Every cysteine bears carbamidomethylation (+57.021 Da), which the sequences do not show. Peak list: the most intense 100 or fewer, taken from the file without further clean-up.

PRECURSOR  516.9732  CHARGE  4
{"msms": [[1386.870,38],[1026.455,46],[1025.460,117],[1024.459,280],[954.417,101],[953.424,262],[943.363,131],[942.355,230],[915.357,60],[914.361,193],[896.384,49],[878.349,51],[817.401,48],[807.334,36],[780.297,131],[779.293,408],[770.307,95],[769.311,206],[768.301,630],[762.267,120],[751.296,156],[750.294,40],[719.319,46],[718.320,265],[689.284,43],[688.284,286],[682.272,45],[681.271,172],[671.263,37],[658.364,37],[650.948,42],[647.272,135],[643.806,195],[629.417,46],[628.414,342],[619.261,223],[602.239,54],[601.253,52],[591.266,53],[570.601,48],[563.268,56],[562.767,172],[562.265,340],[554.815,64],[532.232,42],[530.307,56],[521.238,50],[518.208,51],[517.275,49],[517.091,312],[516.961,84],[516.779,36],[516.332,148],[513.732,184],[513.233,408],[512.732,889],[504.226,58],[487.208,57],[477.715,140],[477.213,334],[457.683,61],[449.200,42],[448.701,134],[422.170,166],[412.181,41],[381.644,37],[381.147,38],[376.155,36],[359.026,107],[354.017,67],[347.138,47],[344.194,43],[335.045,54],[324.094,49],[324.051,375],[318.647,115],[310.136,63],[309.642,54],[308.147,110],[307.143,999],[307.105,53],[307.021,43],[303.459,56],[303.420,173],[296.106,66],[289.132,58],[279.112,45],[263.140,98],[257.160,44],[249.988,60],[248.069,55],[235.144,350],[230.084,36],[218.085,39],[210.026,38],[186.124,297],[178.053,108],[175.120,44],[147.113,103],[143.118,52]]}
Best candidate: NSRCTCYVAGKSCVDCK (confidence 99%)
Modifications: only the fixed ones; Chemical formula: C80H133N27O29S4; Matched intensity: 67%; Bond coverage: 13 of 16; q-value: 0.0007; Stretches of unproven order: S2-T5
Labelled peaks: 147.113 y1, 186.124 int GK, 235.144 int YV-CO, 248.069 int SC, 257.160 int AGK, 263.140 int YV, 289.132 y2-H2O, 307.143 y2, 308.147 y2 iso1, 310.136 b5(2+), 344.194 int AGKS, 347.138 int SCV, 381.147 b6-H2O(2+), 422.170 y3, 448.701 y7(2+), 449.200 y7(2+) iso1, 477.213 y8(2+), 477.715 y8(2+) iso1, 504.226 y9-NH3(2+), 512.732 y9(2+), 513.233 y9(2+) iso1, 513.732 y9(2+) iso2, 521.238 y4, 562.265 y10(2+), 562.767 y10(2+) iso1, 563.268 y10(2+) iso2, 591.266 a5, 601.253 b5-H2O, 602.239 b5-NH3, 619.261 b5, 643.806 y11(2+), 650.948 y16(3+), 681.271 y5, 682.272 y5 iso1, 750.294 y6-H2O, 751.296 a6, 762.267 b6-NH3, 768.301 y6, 769.311 y6 iso1, 779.293 b6, 780.297 b6 iso1, 914.361 a7, 915.357 a7 iso1, 942.355 b7, 943.363 b7 iso1, 953.424 y8, 1024.459 y9, 1025.460 y9 iso1, 1026.455 y9 iso2

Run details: Species of origin: Drosophila virilis. The study asks how the dosage compensation complex selects X-chromosome binding sites in Drosophila virilis compared with D. melanogaster. FLAG-tagged virilis MSL2 was affinity-purified and its interacting proteins identified by label-free mass spectrometry against FLAG-only control pull-downs, with 4 biological replicates each. Conditions of this sample: treatment: FLAG pull-down of MSL2vir-FLAG; extract: anti-FLAG affinity purification, on-bead tryptic digest. Digest: trypsin. Spectra were acquired by HCD fragmentation; the instrument was Q Exactive HF.